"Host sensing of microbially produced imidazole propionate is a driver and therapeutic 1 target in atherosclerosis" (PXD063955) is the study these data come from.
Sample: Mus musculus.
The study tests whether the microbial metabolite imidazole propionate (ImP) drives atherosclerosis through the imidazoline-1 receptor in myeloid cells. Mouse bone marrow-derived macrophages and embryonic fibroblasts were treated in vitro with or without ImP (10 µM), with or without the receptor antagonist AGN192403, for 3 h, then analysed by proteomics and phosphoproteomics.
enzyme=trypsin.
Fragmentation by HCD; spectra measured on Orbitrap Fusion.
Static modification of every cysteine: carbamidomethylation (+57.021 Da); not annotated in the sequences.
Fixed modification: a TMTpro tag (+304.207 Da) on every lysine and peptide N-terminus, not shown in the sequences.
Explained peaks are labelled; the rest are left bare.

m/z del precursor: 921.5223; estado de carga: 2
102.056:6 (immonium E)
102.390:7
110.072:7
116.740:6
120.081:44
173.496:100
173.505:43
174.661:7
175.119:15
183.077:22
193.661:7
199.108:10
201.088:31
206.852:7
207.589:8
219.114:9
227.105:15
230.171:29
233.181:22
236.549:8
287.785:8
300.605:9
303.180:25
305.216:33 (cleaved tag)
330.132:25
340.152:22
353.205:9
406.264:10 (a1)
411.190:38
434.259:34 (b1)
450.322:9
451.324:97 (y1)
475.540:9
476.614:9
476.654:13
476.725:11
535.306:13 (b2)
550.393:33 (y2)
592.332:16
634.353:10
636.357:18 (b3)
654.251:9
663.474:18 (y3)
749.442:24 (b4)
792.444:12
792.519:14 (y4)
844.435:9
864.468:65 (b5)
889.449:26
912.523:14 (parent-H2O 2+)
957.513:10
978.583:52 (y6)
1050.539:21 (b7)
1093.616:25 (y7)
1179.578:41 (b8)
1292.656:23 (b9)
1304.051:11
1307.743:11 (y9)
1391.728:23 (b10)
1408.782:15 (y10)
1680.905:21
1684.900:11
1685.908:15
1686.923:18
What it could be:
1) ETTIDGEELVK (very strong)
Calculated mass: 1841.0279 Da
Error: +1.2 ppm
Bonds covered: 9 of 10
Source protein: Kinesin-like protein KIF11 (Kif11, Q6P9P6)
Protein positions: 246-256
Order not shown by the fragments: G6-E7